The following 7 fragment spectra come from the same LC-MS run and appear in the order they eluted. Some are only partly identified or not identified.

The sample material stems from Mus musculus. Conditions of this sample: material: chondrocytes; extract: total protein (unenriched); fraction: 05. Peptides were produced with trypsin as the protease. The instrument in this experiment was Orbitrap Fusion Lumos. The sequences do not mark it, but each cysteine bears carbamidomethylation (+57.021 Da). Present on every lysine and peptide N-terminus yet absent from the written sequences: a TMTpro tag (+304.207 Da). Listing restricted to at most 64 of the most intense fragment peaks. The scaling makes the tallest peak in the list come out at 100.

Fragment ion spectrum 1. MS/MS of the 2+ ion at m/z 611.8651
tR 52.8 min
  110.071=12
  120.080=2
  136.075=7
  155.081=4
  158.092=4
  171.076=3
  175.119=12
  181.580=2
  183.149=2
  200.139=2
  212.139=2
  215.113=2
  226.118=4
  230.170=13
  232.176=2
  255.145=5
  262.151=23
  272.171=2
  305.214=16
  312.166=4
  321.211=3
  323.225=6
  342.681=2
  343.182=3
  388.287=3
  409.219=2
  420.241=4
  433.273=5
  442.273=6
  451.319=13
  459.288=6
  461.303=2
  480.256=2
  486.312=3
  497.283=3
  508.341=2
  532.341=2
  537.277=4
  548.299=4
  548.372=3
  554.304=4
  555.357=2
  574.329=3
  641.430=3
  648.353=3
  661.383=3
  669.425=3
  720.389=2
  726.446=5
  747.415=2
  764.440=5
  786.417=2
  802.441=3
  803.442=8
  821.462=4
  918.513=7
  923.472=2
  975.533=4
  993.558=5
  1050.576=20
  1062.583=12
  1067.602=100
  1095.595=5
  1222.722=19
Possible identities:
  PGPIGPAGPR [0.99]
Modified residues: only the fixed ones
Bond coverage: 6 of 9
From protein: Collagen alpha-2(I) chain (Col1a2, Q01149)
Location: 483-492
Precursor neutral mass: 1221.716 Da
Fragment assignments: precursor 1222.722, cleaved tag 305.214, y1 175.119, b2 459.288, b5 726.446, y8 764.440, y2-NH3 255.145, y6 554.304, y6-NH3 537.277, y3-NH3 312.166, y9 821.462, y1-NH3 158.092, b4 669.425, y5 497.283, a4 641.430, y8-NH3 747.415, y2 272.171, y5-NH3 480.256

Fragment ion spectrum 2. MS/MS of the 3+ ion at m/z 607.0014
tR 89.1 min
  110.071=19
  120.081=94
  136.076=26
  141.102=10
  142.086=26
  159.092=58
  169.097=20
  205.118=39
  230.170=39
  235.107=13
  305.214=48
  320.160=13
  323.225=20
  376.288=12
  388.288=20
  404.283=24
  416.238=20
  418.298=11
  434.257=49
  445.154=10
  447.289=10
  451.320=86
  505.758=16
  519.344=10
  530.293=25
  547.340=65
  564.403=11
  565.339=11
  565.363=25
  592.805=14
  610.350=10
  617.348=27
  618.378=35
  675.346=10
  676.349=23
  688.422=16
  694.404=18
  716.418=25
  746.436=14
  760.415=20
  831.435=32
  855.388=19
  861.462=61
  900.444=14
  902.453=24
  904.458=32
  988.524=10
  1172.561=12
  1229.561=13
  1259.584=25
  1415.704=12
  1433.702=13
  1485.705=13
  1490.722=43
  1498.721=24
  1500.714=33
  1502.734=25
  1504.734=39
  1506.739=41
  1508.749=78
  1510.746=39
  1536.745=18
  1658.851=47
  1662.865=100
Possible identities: none found
Precursor neutral mass: 1817.982 Da

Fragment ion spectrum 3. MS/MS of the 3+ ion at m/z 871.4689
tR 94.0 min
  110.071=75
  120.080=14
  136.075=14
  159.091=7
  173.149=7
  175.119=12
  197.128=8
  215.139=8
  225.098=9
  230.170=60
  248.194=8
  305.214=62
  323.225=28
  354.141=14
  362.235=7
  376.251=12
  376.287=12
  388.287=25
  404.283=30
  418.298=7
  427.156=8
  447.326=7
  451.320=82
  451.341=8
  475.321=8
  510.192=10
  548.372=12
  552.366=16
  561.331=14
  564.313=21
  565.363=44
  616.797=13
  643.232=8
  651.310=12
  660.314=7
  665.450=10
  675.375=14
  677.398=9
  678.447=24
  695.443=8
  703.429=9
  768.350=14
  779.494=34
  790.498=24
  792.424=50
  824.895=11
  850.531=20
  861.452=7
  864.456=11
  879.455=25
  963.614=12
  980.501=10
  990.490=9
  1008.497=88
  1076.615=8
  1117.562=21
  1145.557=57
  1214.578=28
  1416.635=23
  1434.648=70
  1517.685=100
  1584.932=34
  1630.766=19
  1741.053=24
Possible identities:
  VCIDSEHSSDTLLATLNK as its M+1 isotope [0.99]
Modified residues: only the fixed ones
Bond coverage: 17 of 17
From protein: Copper transport protein ATOX1 (Atox1, O08997)
Location: 40-57
Precursor neutral mass: 2611.385 Da (M+1 peak)
Fragment assignments: b11-H2O 1517.685, b6 1008.497, y1 451.320, Imm-H 110.071, b10 1434.648, cleaved tag 305.214, b7 1145.557, b4 792.424, y2 565.363, y4 779.494, b1 404.283, b8-H2O 1214.578, b5 879.455, y3 678.447, b10-H2O 1416.635, a7 1117.562, b2 564.313, y5 850.531, b12-H2O 1630.766, b11++ 768.350, int(SEH) 354.141, b8++ 616.797, y6 963.614, b9-H2O++ 651.310, a1 376.287, b12++ 824.895, a6 980.501, b3 677.398, int(HS) 225.098, b6-H2O 990.490, int(HSSD) 427.156, int(TL) 215.139, int(TL-H2O) 197.128, b5-H2O 861.452, b9++ 660.314

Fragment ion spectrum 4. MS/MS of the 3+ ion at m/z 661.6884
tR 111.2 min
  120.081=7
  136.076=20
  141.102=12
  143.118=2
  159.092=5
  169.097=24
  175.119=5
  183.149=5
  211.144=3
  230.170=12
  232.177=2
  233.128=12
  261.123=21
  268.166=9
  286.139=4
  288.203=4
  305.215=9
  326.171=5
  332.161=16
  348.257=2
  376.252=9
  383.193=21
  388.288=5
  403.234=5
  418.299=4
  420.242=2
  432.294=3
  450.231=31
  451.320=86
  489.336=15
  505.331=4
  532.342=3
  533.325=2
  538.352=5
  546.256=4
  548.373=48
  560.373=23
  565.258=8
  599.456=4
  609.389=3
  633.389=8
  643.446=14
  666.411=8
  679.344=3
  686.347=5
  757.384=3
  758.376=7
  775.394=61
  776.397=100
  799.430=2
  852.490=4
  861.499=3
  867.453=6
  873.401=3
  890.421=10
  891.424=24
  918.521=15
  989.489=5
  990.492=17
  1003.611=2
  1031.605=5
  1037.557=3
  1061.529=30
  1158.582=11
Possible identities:
  INYGDLGFLGPEDLR [0.90]
Modified residues: only the fixed ones
Bond coverage: 9 of 14
From protein: Hypoxia up-regulated protein 1 (Hyou1, Q9JKR6)
Location: 495-509
Precursor neutral mass: 1982.043 Da
Specificity: one end was not made by the enzyme
Fragment assignments: Imm-Y 136.076, cleaved tag 305.215, Imm-F 120.081, b5 867.453, y3 403.234, y6 686.347, y1 175.119, b1 418.299, y2 288.203, b7 1037.557, b2 532.342, y7 799.430

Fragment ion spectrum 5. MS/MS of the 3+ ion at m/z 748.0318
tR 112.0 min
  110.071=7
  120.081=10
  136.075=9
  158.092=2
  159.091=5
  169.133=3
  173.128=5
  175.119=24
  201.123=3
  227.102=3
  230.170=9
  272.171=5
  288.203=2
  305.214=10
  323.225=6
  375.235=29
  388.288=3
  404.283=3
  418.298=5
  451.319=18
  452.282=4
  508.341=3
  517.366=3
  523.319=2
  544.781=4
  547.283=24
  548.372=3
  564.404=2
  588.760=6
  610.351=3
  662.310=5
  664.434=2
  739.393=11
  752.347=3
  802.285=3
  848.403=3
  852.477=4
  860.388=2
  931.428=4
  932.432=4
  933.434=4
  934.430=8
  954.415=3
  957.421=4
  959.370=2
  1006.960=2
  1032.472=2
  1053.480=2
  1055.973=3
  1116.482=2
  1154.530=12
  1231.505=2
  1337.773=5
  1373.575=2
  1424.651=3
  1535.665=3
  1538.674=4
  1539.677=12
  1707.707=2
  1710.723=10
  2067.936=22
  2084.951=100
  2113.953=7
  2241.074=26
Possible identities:
  FASEIVDTVYEDGDSIR + a sodium ion in place of a proton (+21.982 Da) (site open) [0.90]
From protein: Collagen alpha-3(VI) chain (Col6a3, E9PWQ3)
Location: 1658-1674
Precursor neutral mass: 2241.074 Da
Fragment assignments: y3 375.235, y1 175.119, y5 547.283, y10 1154.530, b4 739.393, cleaved tag 305.214, Imm-F 120.081, Imm-Y 136.075, y6 662.310, b1 452.282, b5 852.477, y13++ 752.347, y8 954.415, b3 610.351, y1-NH3 158.092, b2 523.319, y2 288.203, y12-NH3 1373.575, y9 1053.480, y15++ 860.388

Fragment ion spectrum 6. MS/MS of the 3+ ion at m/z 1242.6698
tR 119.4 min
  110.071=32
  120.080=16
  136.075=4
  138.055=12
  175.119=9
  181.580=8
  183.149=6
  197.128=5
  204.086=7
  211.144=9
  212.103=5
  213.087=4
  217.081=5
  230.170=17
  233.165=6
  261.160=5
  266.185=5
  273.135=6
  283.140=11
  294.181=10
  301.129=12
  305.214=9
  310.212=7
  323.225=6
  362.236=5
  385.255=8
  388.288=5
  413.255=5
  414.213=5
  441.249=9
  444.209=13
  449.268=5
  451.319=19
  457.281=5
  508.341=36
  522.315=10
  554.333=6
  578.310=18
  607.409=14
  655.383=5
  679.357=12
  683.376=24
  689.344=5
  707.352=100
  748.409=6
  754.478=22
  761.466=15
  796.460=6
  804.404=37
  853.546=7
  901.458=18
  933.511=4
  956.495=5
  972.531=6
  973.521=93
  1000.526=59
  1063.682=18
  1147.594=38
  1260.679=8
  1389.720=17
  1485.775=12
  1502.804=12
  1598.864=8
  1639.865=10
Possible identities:
  GSEEPPVFLEIHYMGSPNATEAPLVFVGK as its M+2 isotope [0.85]
  GSEEPPVFLEIHYMGSPN[Deamidated]ATEAPLVFVGK as its M+1 isotope [0.05]
Modified residues: only the fixed ones
Bond coverage: 18 of 28
From protein: Cytosol aminopeptidase (Lap3, Q9CPY7)
Location: 254-282
Precursor neutral mass: 3724.988 Da (M+2 peak)
Fragment assignments under the best match: b4 707.352, b7 1000.526, b8 1147.594, b5 804.404, y2 508.341, Imm-H 110.071, int(PPVFLE) 683.376, y4 754.478, y1 451.319, b3 578.310, y7 1063.682, b6 901.458, b10 1389.720, Imm-F 120.080, y3 607.409, b11 1502.804, a4 679.357, int(HY) 301.129, int(PNA) 283.140, int(PPV) 294.181, b12 1639.865, int(PL) 211.144, cleaved tag 305.214, int(PPVF) 441.249, b9 1260.679, int(PLV) 310.212, y5 853.546, int(PL-CO) 183.149, int(HY-CO) 273.135, int(FL-CO) 233.165, a7 972.531, int(PPVFL) 554.333, int(SE) 217.081, int(FL) 261.160, int(IHY) 414.213, int(PN) 212.103, b2 449.268, b1 362.236, int(PVFL) 457.281, b4-H2O 689.344, int(PV) 197.128, Imm-Y 136.075

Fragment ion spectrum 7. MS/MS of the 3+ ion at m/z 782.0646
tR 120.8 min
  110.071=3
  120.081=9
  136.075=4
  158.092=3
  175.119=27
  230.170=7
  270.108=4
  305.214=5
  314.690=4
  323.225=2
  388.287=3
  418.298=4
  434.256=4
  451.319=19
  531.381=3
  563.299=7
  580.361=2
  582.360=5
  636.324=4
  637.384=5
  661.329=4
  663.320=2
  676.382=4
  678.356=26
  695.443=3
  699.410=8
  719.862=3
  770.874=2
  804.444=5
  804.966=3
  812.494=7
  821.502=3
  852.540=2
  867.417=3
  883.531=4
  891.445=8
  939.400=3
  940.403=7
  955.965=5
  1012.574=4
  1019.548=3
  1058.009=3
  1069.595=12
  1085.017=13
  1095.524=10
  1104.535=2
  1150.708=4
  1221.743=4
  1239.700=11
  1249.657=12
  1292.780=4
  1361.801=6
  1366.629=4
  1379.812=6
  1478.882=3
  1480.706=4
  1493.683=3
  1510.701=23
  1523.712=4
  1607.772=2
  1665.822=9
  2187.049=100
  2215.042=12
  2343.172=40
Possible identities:
  EEIQPGDMVIIDQFIDR, carrying a sodium ion in place of a proton (+21.982 Da) at an undetermined site [0.90]
From protein: S-methyl-5'-thioadenosine phosphorylase (Mtap, Q9CQ65)
Location: 100-116
Precursor neutral mass: 2343.172 Da
Fragment assignments: y1 175.119, y5 678.356, y10 1249.657, b7 1095.524, Imm-F 120.081, y15++ 891.445, b2 563.299, cleaved tag 305.214, y16++ 955.965, b4 804.444, b3 676.382, b1 434.256, y13-NH3 1523.712, y5-NH3 661.329, y8 1019.548, y1-NH3 158.092, y13++ 770.874